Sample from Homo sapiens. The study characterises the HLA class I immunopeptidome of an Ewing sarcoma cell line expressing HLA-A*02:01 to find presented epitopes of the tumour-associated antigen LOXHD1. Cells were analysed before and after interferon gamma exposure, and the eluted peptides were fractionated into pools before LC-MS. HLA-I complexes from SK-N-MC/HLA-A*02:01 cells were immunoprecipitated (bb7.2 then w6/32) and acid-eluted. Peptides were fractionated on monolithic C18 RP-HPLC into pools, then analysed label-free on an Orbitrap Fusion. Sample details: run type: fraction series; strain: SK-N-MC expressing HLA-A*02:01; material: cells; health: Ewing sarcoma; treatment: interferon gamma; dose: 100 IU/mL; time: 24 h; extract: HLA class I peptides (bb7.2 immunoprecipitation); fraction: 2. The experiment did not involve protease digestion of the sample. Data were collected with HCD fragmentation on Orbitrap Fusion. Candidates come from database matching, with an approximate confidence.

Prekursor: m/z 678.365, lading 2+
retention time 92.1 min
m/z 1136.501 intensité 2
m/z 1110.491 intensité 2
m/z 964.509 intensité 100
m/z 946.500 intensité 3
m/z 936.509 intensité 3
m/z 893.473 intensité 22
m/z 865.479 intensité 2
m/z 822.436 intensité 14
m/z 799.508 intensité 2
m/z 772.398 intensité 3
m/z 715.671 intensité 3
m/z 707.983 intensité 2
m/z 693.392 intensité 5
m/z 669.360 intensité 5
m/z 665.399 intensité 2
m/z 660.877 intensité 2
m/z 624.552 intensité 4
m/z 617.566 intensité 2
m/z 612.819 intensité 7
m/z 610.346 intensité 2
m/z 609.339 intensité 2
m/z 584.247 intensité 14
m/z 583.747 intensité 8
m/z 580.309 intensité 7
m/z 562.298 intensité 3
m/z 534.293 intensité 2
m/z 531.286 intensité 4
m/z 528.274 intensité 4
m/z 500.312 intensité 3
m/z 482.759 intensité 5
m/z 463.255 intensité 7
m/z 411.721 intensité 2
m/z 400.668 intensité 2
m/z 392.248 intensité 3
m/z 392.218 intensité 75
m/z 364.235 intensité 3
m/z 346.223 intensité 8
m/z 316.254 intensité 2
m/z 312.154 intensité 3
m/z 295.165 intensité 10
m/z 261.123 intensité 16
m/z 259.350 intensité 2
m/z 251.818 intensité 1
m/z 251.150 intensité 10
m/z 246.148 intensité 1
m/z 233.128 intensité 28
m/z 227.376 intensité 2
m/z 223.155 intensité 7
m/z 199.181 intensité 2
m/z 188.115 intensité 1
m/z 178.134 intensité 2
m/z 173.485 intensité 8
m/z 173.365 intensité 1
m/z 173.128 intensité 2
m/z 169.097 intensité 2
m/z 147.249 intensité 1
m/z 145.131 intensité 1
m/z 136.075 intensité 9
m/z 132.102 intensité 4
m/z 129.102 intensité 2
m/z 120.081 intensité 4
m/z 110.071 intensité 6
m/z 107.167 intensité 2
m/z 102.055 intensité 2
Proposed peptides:
1. HLLSELEAAPYL | 0.99
Mods: none; Chemical formula: C63H98N14O19; Share of listed intensity explained: 79%; Backbone bonds with an ion: 9 of 11; From protein: General transcription factor 3C polypeptide 2 (GTF3C2, Q8WUA4); Residues: 338-349; Taxon: Homo sapiens; Stretches of unproven order: H1-L2, S4-E5
Peaks accounted for:
m/z 1136.501 intensité 2 <none>
m/z 1110.491 intensité 2 <none>
m/z 964.509 intensité 100 <b9>
m/z 946.500 intensité 3 <b9-H2O>
m/z 936.509 intensité 3 <a9>
m/z 893.473 intensité 22 <b8>
m/z 865.479 intensité 2 <a8>
m/z 822.436 intensité 14 <b7>
m/z 799.508 intensité 2 <none>
m/z 772.398 intensité 3 <none>
m/z 715.671 intensité 3 <none>
m/z 707.983 intensité 2 <none>
m/z 693.392 intensité 5 <b6>
m/z 669.360 intensité 5 <prec-H2O(2+)>
m/z 665.399 intensité 2 <a6>
m/z 660.877 intensité 2 <none>
m/z 624.552 intensité 4 <none>
m/z 617.566 intensité 2 <none>
m/z 612.819 intensité 7 <b11(2+)>
m/z 610.346 intensité 2 <none>
m/z 609.339 intensité 2 <none>
m/z 584.247 intensité 14 <none>
m/z 583.747 intensité 8 <none>
m/z 580.309 intensité 7 <b5>
m/z 562.298 intensité 3 <b5-H2O>
m/z 534.293 intensité 2 <y5>
m/z 531.286 intensité 4 <b10(2+)>
m/z 528.274 intensité 4 <none>
m/z 500.312 intensité 3 <none>
m/z 482.759 intensité 5 <b9(2+)>
m/z 463.255 intensité 7 <y4>
m/z 411.721 intensité 2 <b7(2+)>
m/z 400.668 intensité 2 <none>
m/z 392.248 intensité 3 <none>
m/z 392.218 intensité 75 <y3>
m/z 364.235 intensité 3 <b3>
m/z 346.223 intensité 8 <b3-H2O>
m/z 316.254 intensité 2 <none>
m/z 312.154 intensité 3 <none>
m/z 295.165 intensité 10 <y2>
m/z 261.123 intensité 16 <internal PY>
m/z 259.350 intensité 2 <none>
m/z 251.818 intensité 1 <none>
m/z 251.150 intensité 10 <b2>
m/z 246.148 intensité 1 <none>
m/z 233.128 intensité 28 <internal PY-CO>
m/z 227.376 intensité 2 <none>
m/z 223.155 intensité 7 <a2>
m/z 199.181 intensité 2 <none>
m/z 188.115 intensité 1 <none>
m/z 178.134 intensité 2 <none>
m/z 173.485 intensité 8 <none>
m/z 173.365 intensité 1 <none>
m/z 173.128 intensité 2 <none>
m/z 169.097 intensité 2 <internal AP>
m/z 147.249 intensité 1 <none>
m/z 145.131 intensité 1 <none>
m/z 136.075 intensité 9 <Y immonium>
m/z 132.102 intensité 4 <y1>
m/z 129.102 intensité 2 <none>
m/z 120.081 intensité 4 <none>
m/z 110.071 intensité 6 <H immonium>
m/z 107.167 intensité 2 <none>
m/z 102.055 intensité 2 <E immonium>